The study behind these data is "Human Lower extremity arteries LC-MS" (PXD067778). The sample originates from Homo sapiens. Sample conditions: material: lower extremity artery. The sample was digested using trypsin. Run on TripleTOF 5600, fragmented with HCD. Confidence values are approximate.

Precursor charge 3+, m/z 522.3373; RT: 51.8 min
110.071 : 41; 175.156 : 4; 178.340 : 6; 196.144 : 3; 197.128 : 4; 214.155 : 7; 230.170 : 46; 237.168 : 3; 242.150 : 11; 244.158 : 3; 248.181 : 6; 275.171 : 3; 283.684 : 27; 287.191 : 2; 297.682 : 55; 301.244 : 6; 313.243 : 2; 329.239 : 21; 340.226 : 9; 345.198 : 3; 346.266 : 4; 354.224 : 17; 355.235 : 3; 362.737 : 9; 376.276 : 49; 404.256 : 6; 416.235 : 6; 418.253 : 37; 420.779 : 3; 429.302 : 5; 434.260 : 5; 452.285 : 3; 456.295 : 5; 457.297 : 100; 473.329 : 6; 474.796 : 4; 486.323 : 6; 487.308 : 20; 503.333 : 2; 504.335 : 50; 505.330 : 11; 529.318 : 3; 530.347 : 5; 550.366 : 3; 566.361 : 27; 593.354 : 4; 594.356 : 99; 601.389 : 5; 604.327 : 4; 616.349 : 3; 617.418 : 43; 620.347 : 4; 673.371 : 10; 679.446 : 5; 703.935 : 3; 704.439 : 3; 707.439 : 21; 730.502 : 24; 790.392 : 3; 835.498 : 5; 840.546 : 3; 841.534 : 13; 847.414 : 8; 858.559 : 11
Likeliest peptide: [+229.1629]-VQHIQLLQK[+229.1629] (confident)
Theoretical neutral mass: 1563.9866 Da | Precursor error: +2.2 ppm | Share of listed intensity explained: 79% | Bonds covered: 8 of 8 | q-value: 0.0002 | Source protein: Fibrinogen alpha chain (FGA, P02671) | Precursor neutral mass: 1563.990 Da | Residues the ladder does not order: none
Explained peaks: 110.071 = H immonium, 214.155 = int IQ-CO, 230.170 = whole tag, 242.150 = int IQ, 244.158 = y2-NH3++, 297.682 = b3++, 301.244 = a1, 329.239 = b1, 354.224 = b4++, 355.235 = int IQL, 376.276 = y1, 418.253 = b5++, 429.302 = a2, 457.297 = b2, 474.796 = b6++, 486.323 = y6++, 487.308 = y2-NH3, 504.335 = y2, 566.361 = a3, 594.356 = b3, 617.418 = y3, 679.446 = a4, 707.439 = b4, 730.502 = y4, 835.498 = b5, 841.534 = y5-NH3, 858.559 = y5